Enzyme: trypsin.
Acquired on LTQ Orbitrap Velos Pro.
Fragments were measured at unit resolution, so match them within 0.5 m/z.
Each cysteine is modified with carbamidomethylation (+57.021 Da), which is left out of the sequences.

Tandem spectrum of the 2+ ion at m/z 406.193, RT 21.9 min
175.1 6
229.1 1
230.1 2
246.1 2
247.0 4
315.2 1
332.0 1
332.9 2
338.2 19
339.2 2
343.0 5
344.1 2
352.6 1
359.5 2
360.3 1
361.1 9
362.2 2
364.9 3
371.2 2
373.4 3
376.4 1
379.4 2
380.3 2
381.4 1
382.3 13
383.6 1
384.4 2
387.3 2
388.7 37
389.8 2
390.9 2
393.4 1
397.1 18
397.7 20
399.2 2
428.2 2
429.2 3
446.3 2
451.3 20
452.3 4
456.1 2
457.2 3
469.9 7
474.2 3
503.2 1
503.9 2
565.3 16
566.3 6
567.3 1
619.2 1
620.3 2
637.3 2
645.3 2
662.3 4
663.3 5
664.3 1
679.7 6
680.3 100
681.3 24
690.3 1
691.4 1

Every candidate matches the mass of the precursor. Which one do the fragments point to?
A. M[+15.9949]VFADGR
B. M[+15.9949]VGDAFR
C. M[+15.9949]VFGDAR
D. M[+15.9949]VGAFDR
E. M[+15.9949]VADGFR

It's C: M[+15.9949]VFGDAR. Matched b and y fragment ions: 6 for A, 7 for B, 9 for C, 6 for D and 7 for E.

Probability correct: 0.98
Interpreted peaks:
- 451.3: b4
- 397.1: parent-H2O(2+)
- 565.3: y5
- 361.1: y3
- 175.1: y1
- 247.0: b2
- 452.3: b4 isotope
- 362.2: y3 isotope
- 246.1: y2
- 637.3: b6